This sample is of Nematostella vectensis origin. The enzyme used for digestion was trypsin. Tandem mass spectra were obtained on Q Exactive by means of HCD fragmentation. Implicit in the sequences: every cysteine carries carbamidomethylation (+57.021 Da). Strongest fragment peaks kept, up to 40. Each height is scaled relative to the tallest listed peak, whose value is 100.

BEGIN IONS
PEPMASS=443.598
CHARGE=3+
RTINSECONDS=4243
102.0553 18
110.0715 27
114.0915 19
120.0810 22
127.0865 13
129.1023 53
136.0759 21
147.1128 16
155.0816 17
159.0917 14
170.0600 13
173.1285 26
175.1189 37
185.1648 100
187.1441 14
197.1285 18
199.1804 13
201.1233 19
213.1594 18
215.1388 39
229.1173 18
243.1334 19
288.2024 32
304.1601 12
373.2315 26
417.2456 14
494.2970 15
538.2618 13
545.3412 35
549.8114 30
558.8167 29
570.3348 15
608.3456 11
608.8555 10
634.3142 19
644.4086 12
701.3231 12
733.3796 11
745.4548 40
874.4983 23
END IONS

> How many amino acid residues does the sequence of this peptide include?
Residue count: 11.

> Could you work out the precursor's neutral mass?
From (m/z − 1.00728) × 3 we get 1327.772 Da.

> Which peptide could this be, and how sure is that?
  LVELETVKELR: almost certain, 99%

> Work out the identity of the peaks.
175.1189: y1, 288.2024: y2, 417.2456: y3, 545.3412: y4, 644.4086: y5, 745.4548: y6, 373.2315: y6++, 874.4983: y7, 494.2970: y8++, 558.8167: y9++, 608.3456: y10++, 213.1594: b2, 549.8114: y9-H2O++, 185.1648: a2, 173.1285: internal-TV-CO, 201.1233: internal-TV, 215.1388: internal-EL-CO, 229.1173: internal-VE, 243.1334: internal-EL, 102.0553: imm. E

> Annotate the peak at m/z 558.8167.
The m/z 558.8167 peak is y9++, meaning the last 9 residues (ELETVKELR), charge 2+.

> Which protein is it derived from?
NADH dehydrogenase [ubiquinone] 1 beta subcomplex subunit 10 (NEMVEDRAFT_v1g210238, A7SCQ9), residues 41 to 51.

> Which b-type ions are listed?
b2.

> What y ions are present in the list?
y1, y2, y3, y4, y5, y6, y7, y8, y9 and y10.